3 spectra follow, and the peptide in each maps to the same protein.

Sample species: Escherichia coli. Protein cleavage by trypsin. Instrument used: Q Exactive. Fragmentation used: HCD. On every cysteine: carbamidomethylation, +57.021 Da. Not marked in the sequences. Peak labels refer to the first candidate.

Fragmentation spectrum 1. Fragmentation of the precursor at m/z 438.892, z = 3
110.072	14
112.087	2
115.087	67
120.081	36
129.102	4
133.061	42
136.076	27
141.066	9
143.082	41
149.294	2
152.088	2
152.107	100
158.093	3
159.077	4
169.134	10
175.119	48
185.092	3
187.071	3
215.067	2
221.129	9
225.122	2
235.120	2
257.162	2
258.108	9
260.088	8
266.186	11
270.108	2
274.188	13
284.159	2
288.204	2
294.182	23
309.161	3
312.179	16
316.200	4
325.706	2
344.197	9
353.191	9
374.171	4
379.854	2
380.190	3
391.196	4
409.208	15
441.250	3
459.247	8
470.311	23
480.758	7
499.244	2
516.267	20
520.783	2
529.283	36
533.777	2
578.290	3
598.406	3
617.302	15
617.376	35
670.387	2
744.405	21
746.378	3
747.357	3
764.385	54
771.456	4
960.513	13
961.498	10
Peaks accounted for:
  115.087 a2
  764.385 y6
  175.119 y1
  143.082 b2
  529.283 y8^2
  120.081 imm(F)
  294.182 int PK(+68.03)
  516.267 y4
  312.179 y2
  409.208 int DPK(+68.03)
  110.072 imm(H)
  960.513 y7
  266.186 int PK(+68.03)-28
  353.191 y8^3
  141.066 int TG-18
  344.197 int K(+68.03)F
  258.108 b3
  459.247 y3
  480.758 y7^2
  391.196 b7-18^2
  316.200 int K(+68.03)F-28
  159.077 int TG
  441.250 int PK(+68.03)F
  158.093 y1-17
  187.071 int AD
  747.357 y6-17
  578.290 y9-17^2
  746.378 y6-18
  309.161 y5^2
  499.244 y4-17
  112.087 imm(R-17)
Candidates: {"AADPK(+68.03)FTGFHR": "99%"}

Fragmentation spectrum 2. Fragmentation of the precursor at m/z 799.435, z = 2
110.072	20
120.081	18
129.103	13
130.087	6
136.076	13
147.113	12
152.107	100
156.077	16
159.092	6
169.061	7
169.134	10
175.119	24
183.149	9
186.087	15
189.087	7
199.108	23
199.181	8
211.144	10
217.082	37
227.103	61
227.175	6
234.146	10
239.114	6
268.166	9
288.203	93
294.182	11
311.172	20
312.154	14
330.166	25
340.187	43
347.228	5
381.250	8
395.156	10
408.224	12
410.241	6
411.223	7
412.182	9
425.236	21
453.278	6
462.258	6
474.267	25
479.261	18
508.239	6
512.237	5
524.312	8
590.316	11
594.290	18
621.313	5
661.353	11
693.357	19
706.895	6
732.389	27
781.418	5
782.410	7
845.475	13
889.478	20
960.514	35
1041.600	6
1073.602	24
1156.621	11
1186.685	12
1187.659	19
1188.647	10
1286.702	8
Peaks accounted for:
  340.187 int PEL
  960.514 y8
  1073.602 y9
  889.478 y7
  693.357 y6
  479.261 y4
  120.081 imm(F)
  594.290 y5
  186.087 b2
  129.103 y1-18
  1186.685 y10
  408.224 y3
  147.113 y1
  294.182 y2
  395.156 b4-17
  412.182 b4
  524.312 int PELLA
  381.250 int LAK(+68.03)
  411.223 int K(+68.03)VD
  169.061 b2-17
  130.087 y1-17
  508.239 b5-17
  706.895 y12^2
Candidates: {"ANPELLAK(+68.03)VDANFK": "99%"}

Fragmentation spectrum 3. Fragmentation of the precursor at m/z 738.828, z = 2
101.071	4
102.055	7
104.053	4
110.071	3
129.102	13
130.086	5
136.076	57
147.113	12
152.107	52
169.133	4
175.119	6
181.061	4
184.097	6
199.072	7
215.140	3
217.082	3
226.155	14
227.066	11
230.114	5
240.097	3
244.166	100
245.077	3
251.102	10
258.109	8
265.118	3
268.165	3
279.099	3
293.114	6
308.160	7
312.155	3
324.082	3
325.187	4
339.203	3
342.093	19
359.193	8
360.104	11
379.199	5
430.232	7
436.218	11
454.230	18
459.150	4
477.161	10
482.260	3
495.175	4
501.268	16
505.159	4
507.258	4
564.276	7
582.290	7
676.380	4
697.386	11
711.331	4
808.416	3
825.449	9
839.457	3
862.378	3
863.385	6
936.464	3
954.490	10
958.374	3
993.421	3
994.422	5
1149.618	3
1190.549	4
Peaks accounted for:
  244.166 y2
  136.076 imm(Y)
  342.093 b3-18
  454.230 int EQK(+68.03)
  501.268 y5
  226.155 y2-18
  129.102 y1-18
  147.113 y1
  360.104 b3
  697.386 y6
  436.218 int EQK(+68.03)-18
  227.066 b2-18
  251.102 int DY-28
  954.490 y8
  825.449 y7
  258.109 int EQ
  359.193 y3
  430.232 y4
  102.055 a1
  293.114 int YE
  130.086 y1-17
  230.114 int EQ-28
  325.187 int QK(+68.03)
  101.071 imm(Q)
  505.159 b4-18
  265.118 int YE-28
  808.416 y7-17
  279.099 int DY
  339.203 int K(+68.03)AA
  217.082 a2
  245.077 b2
  268.165 int K(+68.03)A
  958.374 b7-18
  240.097 int EQ-18
Candidates: {"EDDYEQK(+68.03)AADPK": "99%"}

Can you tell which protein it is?
Iron uptake system component EfeO (efeO, Q8XAS6).

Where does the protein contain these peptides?
EDDYEQKAADPK (201-212), AADPKFTGFHR (208-218), ANPELLAKVDANFK (312-325).

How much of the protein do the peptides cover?
9% coverage, from 32 of 375 residues.